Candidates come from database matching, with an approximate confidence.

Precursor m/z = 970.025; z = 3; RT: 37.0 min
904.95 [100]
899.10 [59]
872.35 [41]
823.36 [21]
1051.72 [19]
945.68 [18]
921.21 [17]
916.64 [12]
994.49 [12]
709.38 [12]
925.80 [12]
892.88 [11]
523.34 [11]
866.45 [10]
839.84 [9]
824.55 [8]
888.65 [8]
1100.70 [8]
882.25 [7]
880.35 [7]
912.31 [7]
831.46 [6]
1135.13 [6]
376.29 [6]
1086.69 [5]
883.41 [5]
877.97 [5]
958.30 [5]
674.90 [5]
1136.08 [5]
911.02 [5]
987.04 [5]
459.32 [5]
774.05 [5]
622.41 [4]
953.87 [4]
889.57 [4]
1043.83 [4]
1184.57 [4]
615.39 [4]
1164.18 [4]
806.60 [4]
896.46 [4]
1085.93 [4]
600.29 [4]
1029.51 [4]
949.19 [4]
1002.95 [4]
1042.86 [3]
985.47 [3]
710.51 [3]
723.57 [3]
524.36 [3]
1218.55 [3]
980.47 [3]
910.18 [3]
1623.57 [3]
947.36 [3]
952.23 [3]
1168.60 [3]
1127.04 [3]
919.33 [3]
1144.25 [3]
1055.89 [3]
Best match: unknown
Neutral mass: 2907.053 Da

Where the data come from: Species of origin: Homo sapiens. The sample: strain: HEK293T; material: cells; extract: phosphopeptide enrichment (Fe-NTA); fraction: 3. Protease for the digest: trypsin. How were the spectra acquired? On Orbitrap Fusion Lumos, using CID. MS2 resolution: low (0.5 m/z tolerance).